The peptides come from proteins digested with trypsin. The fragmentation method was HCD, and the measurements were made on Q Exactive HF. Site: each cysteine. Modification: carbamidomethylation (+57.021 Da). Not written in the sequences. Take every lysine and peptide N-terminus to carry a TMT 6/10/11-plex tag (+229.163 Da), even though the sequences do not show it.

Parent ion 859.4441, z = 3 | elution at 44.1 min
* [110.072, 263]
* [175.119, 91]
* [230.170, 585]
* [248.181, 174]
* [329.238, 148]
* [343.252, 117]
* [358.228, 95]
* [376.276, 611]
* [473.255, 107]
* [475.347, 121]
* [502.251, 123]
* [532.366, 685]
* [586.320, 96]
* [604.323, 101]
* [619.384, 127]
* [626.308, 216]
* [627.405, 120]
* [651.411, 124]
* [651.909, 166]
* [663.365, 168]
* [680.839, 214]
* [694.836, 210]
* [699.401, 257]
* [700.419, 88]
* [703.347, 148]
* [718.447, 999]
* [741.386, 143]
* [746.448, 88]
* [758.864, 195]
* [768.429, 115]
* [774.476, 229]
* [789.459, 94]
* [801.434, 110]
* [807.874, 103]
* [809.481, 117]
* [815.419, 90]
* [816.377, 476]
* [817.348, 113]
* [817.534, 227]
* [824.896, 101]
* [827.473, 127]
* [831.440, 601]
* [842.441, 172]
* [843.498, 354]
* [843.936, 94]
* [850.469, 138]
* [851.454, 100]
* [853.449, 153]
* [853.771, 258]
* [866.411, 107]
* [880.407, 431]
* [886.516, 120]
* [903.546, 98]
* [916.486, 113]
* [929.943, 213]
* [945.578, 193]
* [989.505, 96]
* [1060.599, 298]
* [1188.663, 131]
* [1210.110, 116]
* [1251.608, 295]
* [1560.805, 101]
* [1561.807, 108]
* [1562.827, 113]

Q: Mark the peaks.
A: 376.276 y1 +K; 475.347 y2 +V; 532.366 y3 +G; 718.447 y4 +W; 945.578 y6 +QV; 1060.599 y7 +D; 1188.663 y8 +Q; 663.365 y9(2+) +H; 741.386 b4; 842.441 b5 +T; 989.505 b6 +F; 1251.608 b8 +FD; 626.308 b8(2+); 694.836 b9(2+) +H; 758.864 b10(2+) +Q; 816.377 b11(2+) +D; 880.407 b12(2+) +Q; 929.943 b13(2+) +V; 586.320 b3-18; 807.874 b11-17(2+); 853.449 prec-18(3+); 853.771 prec-17(3+); 110.072 H immonium; 230.170 intact tag

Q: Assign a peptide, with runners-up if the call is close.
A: TCIHTFFDHQDQVWGVK [very high]

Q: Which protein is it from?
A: Superkiller complex protein 8 (Skic8, Q4V7A0), residues 265 to 281.

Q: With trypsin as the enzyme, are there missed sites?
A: None were missed.